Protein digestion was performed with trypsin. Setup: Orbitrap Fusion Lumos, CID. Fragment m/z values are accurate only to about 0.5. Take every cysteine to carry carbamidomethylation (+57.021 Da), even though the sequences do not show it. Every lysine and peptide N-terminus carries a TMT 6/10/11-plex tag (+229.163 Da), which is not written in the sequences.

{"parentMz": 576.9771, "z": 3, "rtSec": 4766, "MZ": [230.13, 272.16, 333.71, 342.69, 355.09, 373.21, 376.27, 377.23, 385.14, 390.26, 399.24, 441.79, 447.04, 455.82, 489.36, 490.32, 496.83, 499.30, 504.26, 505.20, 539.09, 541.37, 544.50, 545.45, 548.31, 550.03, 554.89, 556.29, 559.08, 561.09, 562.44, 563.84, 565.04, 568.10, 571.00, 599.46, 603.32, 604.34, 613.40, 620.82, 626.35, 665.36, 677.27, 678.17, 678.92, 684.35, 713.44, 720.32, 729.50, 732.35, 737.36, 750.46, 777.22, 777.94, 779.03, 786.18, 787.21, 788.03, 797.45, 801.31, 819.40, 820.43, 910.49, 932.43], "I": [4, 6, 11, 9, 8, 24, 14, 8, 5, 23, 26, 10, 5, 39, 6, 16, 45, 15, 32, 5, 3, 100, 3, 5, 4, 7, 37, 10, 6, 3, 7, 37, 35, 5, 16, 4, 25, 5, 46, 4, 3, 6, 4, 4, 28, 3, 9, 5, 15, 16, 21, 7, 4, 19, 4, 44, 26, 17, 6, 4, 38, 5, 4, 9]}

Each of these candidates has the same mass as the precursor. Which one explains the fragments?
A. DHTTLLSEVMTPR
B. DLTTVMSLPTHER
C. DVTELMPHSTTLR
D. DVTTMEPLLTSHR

Answer: A, DHTTLLSEVMTPR. How many b and y ions does each candidate match? 19 for A, 4 for B, 4 for C and 5 for D.

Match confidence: confident, 99%
Ions assigned: [(272.16, "y_2"), (342.69, "b_4^2"), (373.21, "y_3"), (399.24, "b_5^2"), (455.82, "b_6^2"), (490.32, "b_7-18^2"), (499.30, "b_7^2"), (504.26, "y_4"), (505.20, "y_4 iso1"), (554.89, "b_8-18^2"), (563.84, "b_8^2"), (571.00, "precursor-18^3"), (603.32, "y_5"), (613.40, "b_9^2"), (678.92, "b_10^2"), (684.35, "b_4"), (729.50, "b_11^2"), (732.35, "y_6"), (777.94, "b_12^2"), (797.45, "b_5"), (819.40, "y_7"), (820.43, "y_7 iso1"), (910.49, "b_6"), (932.43, "y_8")]